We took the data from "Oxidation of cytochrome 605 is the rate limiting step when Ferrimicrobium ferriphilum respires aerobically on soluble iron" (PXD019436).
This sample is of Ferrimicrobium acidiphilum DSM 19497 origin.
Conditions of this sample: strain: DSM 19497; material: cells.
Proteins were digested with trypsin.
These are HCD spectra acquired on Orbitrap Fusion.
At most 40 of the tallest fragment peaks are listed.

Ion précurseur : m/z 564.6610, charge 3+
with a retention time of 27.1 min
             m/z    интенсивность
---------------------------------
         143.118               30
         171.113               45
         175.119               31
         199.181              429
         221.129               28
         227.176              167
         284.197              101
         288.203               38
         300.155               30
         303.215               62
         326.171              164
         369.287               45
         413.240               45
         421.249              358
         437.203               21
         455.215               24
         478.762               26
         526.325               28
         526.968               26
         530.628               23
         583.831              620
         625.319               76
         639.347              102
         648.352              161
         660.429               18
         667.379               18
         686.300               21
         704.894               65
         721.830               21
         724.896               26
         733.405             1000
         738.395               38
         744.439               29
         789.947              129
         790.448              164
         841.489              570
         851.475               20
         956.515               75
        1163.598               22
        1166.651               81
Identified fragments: y13^2 at 733.405; y10^2 at 583.831; y7 at 841.489; a2 at 199.181; y7^2 at 421.249; b2 at 227.176; internal-PID at 326.171; y14^2 13C at 790.448; y11^2 at 648.352; y14^2 at 789.947; y11-H2O^2 at 639.347; b3 at 284.197; y10 at 1166.651; y8 at 956.515; y12^2 at 704.894; y2 at 303.215; internal-LG at 171.113; internal-LGLE at 413.240; y1 at 175.119; internal-LG-CO at 143.118; internal-GLE at 300.155; y6 at 744.439; b5 at 526.325; y14^3 at 526.968; y8^2 at 478.762; y13-NH3^2 at 724.896; internal-EPID at 455.215; internal-PPKSEK at 667.379
Interpretation: LLGLEPIDPPKSEKR
Conf.: 0.99
Modified residues: none; Molecular formula: C76H130N20O23; Matched intensity: 93%; Source protein: Cytochrome c oxidase subunit 1 (ctaD2, A0A0D8FS82); Protein positions: 96-110; Protein's organism: Ferrimicrobium acidiphilum; Precursor neutral mass: 1690.961 Da